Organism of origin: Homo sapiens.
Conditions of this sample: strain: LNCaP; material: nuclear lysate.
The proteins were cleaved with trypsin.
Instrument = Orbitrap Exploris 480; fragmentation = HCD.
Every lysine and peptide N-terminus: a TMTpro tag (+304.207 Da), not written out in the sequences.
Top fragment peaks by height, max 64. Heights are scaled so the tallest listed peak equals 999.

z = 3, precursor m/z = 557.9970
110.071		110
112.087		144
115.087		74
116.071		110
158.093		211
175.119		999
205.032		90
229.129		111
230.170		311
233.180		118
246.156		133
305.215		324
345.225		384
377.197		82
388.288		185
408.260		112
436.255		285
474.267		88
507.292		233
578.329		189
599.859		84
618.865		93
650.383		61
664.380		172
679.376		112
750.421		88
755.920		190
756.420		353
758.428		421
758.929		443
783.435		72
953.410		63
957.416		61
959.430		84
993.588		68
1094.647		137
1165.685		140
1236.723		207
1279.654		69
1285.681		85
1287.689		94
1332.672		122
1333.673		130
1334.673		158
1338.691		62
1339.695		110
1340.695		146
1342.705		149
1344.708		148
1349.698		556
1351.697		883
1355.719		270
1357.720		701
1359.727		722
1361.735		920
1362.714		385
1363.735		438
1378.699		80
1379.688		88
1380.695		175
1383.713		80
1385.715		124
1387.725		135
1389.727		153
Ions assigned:
ion	m/z
imm(R-NH3)	112.09
y1-NH3	158.09
y1	175.12
y2-NH3	229.13
y2	246.16
whole tag	305.22
y3	345.23
a1	408.26
b1	436.26
y4	474.27
b2	507.29
b3	578.33
b6^2	599.86
y9^2	618.87
b7^2	664.38
b4	679.38
y7	1094.65
y8	1165.69
y9	1236.72
Assignment: MAATSKEVAR
Conf.: 0.99
Modified residues: only the fixed ones
Mass error: +3.4 ppm
Bonds covered: 8 of 9
Observed mass: 1670.969 Da